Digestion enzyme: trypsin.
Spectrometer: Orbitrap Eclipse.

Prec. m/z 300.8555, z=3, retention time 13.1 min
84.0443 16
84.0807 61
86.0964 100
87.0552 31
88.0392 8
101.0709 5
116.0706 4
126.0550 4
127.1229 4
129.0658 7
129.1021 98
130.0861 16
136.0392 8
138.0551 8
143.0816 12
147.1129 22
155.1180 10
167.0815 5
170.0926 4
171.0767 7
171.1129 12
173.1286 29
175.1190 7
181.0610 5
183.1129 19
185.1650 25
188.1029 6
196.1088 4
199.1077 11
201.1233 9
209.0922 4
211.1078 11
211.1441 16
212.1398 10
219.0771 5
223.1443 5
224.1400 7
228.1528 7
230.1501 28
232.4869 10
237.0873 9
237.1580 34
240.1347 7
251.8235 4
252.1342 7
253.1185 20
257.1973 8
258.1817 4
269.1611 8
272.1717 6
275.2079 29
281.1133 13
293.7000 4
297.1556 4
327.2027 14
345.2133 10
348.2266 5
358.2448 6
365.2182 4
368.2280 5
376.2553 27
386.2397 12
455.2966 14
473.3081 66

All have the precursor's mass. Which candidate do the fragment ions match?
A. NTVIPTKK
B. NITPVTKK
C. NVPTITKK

Option A. Matched b and y ions: 6 for A, 3 for B and 3 for C.

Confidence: very strong
Interpreted peaks:
84.08: imm. K-NH3
86.10: imm. L/I
87.06: a1
129.10: y1-H2O
130.09: y1-NH3
147.11: y1
188.10: a2
228.15: y4-H2O^2
237.16: y4^2
257.20: y2-H2O
258.18: y2-NH3
275.21: y2
293.70: y5^2
297.16: b3-H2O
327.20: PTK internal
358.24: y3-H2O
376.26: y3
455.30: y4-H2O
473.31: y4